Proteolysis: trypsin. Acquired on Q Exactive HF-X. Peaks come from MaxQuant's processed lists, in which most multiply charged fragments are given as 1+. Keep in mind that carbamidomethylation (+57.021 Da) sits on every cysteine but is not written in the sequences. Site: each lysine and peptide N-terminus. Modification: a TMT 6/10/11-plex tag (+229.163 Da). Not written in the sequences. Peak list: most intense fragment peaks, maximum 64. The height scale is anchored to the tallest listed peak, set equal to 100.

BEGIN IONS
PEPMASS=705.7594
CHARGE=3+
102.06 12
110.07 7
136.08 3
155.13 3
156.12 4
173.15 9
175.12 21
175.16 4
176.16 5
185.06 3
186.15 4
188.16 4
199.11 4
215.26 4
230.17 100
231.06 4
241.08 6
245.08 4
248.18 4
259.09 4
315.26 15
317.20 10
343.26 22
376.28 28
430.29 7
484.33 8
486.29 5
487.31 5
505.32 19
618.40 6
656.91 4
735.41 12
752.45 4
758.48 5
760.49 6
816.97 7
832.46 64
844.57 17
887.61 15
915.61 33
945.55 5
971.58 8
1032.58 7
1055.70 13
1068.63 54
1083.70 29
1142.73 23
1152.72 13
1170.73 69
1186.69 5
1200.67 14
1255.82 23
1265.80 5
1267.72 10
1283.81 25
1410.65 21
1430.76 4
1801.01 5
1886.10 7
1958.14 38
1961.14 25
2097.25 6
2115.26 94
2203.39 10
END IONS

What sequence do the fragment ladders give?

The precursor's neutral mass is 2114.256 Da, given m/z 705.7594 and charge 3+.

y ladder, starting at 19.018 for water plus a proton, read from the C-terminus:
y1 376.28: +357.26 = K(+229.16)
y2 505.32: +129.04 = E
y4 735.41: +230.09 = a mass that would fit E + T, or M + V
y5 832.46: +97.05 = P
y6 945.55: +113.09 = L/I
y7 1032.58: +87.03 = S
y9 1200.67: +168.09 = a mass that would fit A + P
Whole peptide (MH+) minus the last y ion: 914.59 = unidentified residues

b series, reading in from the N-terminus, initial value a proton (1.007):
b1 317.20: +316.19 = S with the terminal +229.16
b2 430.29: +113.09 = L/I
b3 487.31: +57.02 = G
b4 844.57: +357.26 = K(+229.16)
b5 915.61: +71.04 = A
b7 1083.70: +168.09 = a mass that would fit A + P
b8 1170.73: +87.03 = S
b9 1283.81: +113.08 = L/I

Together the steps give SLGKA[gap 168.09]SLP[gap 230.09]EK, with each open stretch written as its mass. Mass does not tell L from I, so L stands for either.

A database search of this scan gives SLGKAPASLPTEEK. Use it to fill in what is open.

Gap 168.09 -> PA (168.090)
Gap 230.09 -> TE (230.090)
The peptide's calculated mass is 2114.256 Da.

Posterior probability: 99%
Fragment ions:
376.28 y1
505.32 y2
735.41 y4
832.46 y5
945.55 y6
1032.58 y7
1200.67 y9
317.20 b1
430.29 b2
487.31 b3
844.57 b4
915.61 b5
1083.70 b7
1170.73 b8
1283.81 b9
1152.72 b8-18
1265.80 b9-18
887.61 a5
1055.70 a7
1142.73 a8
1255.82 a9
2115.26 precursor
102.06 Imm-E
230.17 tag ion